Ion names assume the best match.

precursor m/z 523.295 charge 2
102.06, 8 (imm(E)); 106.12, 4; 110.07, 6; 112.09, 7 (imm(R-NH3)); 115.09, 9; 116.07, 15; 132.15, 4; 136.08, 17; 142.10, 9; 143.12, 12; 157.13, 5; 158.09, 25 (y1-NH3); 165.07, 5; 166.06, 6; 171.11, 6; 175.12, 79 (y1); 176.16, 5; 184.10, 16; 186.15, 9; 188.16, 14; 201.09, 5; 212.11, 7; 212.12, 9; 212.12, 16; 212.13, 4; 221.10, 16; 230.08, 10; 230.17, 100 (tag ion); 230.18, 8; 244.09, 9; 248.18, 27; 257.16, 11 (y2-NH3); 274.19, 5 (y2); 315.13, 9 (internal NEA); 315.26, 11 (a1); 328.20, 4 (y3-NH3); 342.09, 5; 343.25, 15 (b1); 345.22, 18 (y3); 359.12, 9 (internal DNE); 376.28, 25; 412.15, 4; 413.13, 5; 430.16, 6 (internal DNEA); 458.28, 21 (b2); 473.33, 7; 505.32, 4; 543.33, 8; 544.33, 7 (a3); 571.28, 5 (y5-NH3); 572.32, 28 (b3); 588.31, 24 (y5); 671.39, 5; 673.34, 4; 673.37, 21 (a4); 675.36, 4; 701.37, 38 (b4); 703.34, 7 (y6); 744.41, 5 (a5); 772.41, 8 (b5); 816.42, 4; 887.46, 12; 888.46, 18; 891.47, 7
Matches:
  (tmt)-IDNEAVR - 0.99
PTMs: a TMT 6/10/11-plex tag on the N-terminus; Calculated mass: 1044.5767 Da; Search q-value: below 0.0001

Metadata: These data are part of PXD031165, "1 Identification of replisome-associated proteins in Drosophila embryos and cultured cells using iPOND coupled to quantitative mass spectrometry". Sample organism: Drosophila melanogaster. The sample: material: whole embryos; time: 3-5 h after egg laying (post-MZT); extract: iPOND streptavidin pull-down of EdU-labelled nascent chromatin; multiplexed conditions: EdU pulse and thymidine chase replicates. Peptides were generated by digestion with trypsin. The fragments were produced by HCD.